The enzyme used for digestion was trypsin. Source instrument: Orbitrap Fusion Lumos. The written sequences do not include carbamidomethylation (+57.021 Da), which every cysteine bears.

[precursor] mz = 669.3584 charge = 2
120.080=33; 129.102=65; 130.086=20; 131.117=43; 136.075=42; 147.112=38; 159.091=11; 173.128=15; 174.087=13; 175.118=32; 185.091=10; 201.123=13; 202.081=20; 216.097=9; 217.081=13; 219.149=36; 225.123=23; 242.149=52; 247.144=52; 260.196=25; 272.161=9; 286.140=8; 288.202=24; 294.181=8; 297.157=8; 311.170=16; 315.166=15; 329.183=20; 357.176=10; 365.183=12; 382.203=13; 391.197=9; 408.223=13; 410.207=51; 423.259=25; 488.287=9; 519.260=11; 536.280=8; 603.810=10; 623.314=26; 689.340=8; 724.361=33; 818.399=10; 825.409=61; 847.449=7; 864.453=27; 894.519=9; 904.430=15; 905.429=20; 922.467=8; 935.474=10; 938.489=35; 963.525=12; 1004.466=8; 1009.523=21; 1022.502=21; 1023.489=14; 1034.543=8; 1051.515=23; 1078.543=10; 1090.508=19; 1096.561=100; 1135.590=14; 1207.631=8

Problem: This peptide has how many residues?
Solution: Its length is 12 residues.

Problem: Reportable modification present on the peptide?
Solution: None.

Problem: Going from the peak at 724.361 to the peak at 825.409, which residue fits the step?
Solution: The two peaks differ by 101.048; this matches threonine (T), residue mass 101.048.

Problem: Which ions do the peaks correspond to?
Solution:
147.112 y1 +K
294.181 y2 +F
408.223 y3 +N
536.280 y4 +Q
623.314 y5 +S
724.361 y6 +T
825.409 y7 +T
938.489 y8 +L
1009.523 y9 +A
1096.561 y10 +S
242.149 b2 +LQ
329.183 b3 +S
129.102 y1-H2O
130.086 y1-NH3
391.197 y3-NH3
519.260 y4-NH3
1078.543 y10-H2O
603.810 y11-H2O²⁺
225.123 b2-NH3
311.170 b3-H2O
216.097 internal-QS
272.161 internal-SAL
120.080 imm. F

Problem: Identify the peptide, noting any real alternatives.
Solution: LQSALTTSQNFK
Chance of being right: 99%
Next best: none found

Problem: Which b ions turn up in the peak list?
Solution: b2 and b3.

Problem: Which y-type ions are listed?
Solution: y1, y2, y3, y4, y5, y6, y7, y8, y9 and y10.

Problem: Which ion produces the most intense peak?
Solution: Identity of m/z 1096.561: y10 - the last 10 residues (SALTTSQNFK), charge 1+.